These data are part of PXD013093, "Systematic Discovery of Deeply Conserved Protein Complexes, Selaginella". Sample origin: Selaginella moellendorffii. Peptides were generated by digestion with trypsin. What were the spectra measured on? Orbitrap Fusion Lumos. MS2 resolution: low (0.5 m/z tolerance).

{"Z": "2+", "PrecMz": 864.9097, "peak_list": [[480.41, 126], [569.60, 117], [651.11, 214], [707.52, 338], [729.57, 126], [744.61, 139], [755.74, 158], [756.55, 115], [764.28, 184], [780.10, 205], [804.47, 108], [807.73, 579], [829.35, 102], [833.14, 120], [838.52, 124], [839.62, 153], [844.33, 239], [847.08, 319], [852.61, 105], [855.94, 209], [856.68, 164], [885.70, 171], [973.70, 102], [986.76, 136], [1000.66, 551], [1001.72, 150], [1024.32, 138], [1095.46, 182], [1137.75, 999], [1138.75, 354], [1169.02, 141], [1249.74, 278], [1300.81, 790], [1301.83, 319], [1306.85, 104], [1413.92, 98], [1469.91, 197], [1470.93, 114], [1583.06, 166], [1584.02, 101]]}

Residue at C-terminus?
Lysine, i.e. K.

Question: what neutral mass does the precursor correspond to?
In daltons, 1727.805, from (m/z − 1.00728) × 2.

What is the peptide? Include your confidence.
DSLLYHDEFEGYLK
Probability correct: 0.99

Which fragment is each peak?
480.41 (y_4), 756.55 (y_6), 885.70 (y_7), 1000.66 (y_8), 1137.75 (y_9), 569.60 (y_9(2+)), 1300.81 (y_10), 651.11 (y_10(2+)), 1413.92 (y_11), 707.52 (y_11(2+)), 764.28 (y_12(2+)), 807.73 (y_13(2+)), 729.57 (b_6), 973.70 (b_8), 1249.74 (b_10), 1306.85 (b_11), 1469.91 (b_12), 855.94 (parent-H2O(2+)), 1001.72 (y_8+i), 1138.75 (y_9+i), 1301.83 (y_10+i), 1470.93 (b_12+i)

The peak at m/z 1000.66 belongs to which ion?
Assignment for m/z 1000.66: y_8, i.e. the last 8 residues (DEFEGYLK), charge 1+.